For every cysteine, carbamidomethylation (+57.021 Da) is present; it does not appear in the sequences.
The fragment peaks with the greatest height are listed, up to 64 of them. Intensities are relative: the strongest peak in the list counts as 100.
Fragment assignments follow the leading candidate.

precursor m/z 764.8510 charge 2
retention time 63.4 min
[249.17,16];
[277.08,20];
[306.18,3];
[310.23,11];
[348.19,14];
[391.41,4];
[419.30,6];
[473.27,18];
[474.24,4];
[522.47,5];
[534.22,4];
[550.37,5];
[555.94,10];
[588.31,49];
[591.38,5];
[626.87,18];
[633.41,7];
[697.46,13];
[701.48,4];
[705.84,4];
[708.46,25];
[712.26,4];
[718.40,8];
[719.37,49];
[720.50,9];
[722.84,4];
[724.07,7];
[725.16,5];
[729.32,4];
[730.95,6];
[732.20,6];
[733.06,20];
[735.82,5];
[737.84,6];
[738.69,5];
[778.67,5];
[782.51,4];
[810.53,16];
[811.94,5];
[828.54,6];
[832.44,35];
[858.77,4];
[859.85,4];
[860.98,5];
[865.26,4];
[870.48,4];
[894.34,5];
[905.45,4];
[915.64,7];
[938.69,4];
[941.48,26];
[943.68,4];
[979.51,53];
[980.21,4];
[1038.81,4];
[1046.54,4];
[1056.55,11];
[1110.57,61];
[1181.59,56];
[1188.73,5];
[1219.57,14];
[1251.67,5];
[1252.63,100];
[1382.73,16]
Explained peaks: [(310.23, "y(2) +YK"), (473.27, "y(3) +Y"), (588.31, "y(4) +D"), (719.37, "y(5) +M"), (832.44, "y(6) +I"), (979.51, "y(7) +M[Oxidation]"), (1110.57, "y(8) +M"), (555.94, "y(8)++"), (1181.59, "y(9) +A"), (591.38, "y(9)++"), (1252.63, "y(10) +A"), (626.87, "y(10)++"), (708.46, "y(11)++ +Y"), (277.08, "b(2) +IY"), (348.19, "b(3) +A"), (419.30, "b(4) +A"), (550.37, "b(5) +M"), (697.46, "b(6) +M[Oxidation]"), (810.53, "b(7) +I"), (941.48, "b(8) +M"), (1056.55, "b(9) +D"), (1219.57, "b(10) +Y"), (1382.73, "b(11) +Y"), (249.17, "a(2)"), (391.41, "a(4)"), (522.47, "a(5)"), (782.51, "a(7)"), (474.24, "y(3) isotope"), (720.50, "y(5) isotope")]
Candidate: IYAAMM[Oxidation]IMDYYK (99%)
Intensity explained: 79%
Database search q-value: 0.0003
Precursor neutral mass: 1527.687 Da

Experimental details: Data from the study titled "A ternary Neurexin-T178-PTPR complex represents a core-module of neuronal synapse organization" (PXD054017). Organisms in this study: Mus musculus and Rattus norvegicus. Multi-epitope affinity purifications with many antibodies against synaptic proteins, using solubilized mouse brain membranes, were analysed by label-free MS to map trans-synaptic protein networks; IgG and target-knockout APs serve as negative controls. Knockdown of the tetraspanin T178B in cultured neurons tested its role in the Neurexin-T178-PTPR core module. Recorded for this sample: material: brain membrane fraction; treatment: affinity purification with anti-CAC1E; method: Orbitrap Elite, CID top10. Enzyme used for proteolysis: trypsin. Precursor fragmentation: CID. Fragment masses are of low resolution, good to about 0.5 m/z.